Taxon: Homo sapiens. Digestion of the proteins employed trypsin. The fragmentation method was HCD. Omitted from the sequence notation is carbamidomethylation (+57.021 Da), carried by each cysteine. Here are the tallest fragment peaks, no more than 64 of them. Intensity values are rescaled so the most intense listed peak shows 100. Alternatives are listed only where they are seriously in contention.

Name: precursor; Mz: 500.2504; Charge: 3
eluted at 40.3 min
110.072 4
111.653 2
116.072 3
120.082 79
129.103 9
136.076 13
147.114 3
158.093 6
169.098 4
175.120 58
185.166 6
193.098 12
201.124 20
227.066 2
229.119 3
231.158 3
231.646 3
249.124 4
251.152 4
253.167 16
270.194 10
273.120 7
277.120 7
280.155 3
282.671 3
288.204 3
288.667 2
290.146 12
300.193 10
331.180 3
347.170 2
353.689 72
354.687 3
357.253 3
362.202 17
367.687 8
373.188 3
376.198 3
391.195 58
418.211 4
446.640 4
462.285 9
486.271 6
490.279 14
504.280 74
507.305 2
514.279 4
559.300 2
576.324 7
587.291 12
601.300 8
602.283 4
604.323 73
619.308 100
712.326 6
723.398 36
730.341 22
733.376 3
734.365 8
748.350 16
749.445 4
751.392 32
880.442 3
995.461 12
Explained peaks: 175.120 is y1; 290.146 is y2; 391.195 is y3; 504.280 is y4; 619.308 is y5; 748.350 is y6; 270.194 is b2; 490.279 is b4; 604.323 is b5; 751.392 is b6; 376.198 is b6^2; 880.442 is b7; 995.461 is b8; 158.093 is y1-NH3; 273.120 is y2-NH3; 373.188 is y3-H2O; 486.271 is y4-H2O; 601.300 is y5-H2O; 602.283 is y5-NH3; 730.341 is y6-H2O; 253.167 is b2-NH3; 587.291 is b5-NH3; 733.376 is b6-H2O; 734.365 is b6-NH3; 367.687 is b6-NH3^2; 462.285 is a4; 576.324 is a5; 723.398 is a6; 201.124 is int. DL-CO; 229.119 is int. DL; 249.124 is int. FE-CO; 277.120 is int. FE; 120.082 is imm(F); 136.076 is imm(Y)
Peptide: IRGYNFEDLTDR
Confidence: secure
Mods: none; Calculated monoisotopic mass: 1497.7212 Da; Matched intensity: 79%; Backbone bonds with an ion: 9 of 11; Protein match: WD repeat-containing protein 26 (WDR26, Q9H7D7)